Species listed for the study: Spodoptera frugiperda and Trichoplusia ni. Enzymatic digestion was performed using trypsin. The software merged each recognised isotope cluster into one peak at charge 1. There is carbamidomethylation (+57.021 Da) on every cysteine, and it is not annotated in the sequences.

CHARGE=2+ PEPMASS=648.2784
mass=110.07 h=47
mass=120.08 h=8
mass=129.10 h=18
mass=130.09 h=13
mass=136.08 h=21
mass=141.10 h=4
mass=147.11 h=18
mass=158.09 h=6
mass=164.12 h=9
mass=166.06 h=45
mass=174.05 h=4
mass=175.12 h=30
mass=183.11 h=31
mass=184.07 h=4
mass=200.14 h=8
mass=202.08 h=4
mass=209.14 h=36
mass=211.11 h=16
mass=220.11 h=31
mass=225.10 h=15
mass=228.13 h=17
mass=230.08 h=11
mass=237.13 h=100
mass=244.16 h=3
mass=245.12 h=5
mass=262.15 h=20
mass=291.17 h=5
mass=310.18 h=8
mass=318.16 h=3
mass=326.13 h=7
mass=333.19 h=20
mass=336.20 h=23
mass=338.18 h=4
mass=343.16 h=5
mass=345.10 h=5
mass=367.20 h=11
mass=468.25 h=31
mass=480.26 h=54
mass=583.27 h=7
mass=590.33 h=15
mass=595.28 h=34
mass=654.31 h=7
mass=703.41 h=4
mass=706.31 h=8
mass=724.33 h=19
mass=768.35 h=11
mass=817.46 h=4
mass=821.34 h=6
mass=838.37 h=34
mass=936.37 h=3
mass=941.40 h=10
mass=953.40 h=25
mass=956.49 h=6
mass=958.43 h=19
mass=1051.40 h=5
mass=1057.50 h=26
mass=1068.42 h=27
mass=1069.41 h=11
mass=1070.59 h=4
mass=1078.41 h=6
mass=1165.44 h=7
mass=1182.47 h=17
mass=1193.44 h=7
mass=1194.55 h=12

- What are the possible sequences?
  {"LNDDNEDFASR": "secure, 99%"}

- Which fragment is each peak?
  175.12	y1
262.15	y2
333.19	y3
480.26	y4
595.28	y5
724.33	y6
838.37	y7
953.40	y8
1068.42	y9
1182.47	y10
228.13	b2
343.16	b3
158.09	y1-NH3
245.12	y2-NH3
706.31	y6-H2O
821.34	y7-NH3
936.37	y8-NH3
1051.40	y9-NH3
1165.44	y10-NH3
211.11	b2-NH3
326.13	b3-NH3
200.14	a2
345.10	int(NDD)
120.08	imm(F)

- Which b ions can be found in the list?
  b2 and b3.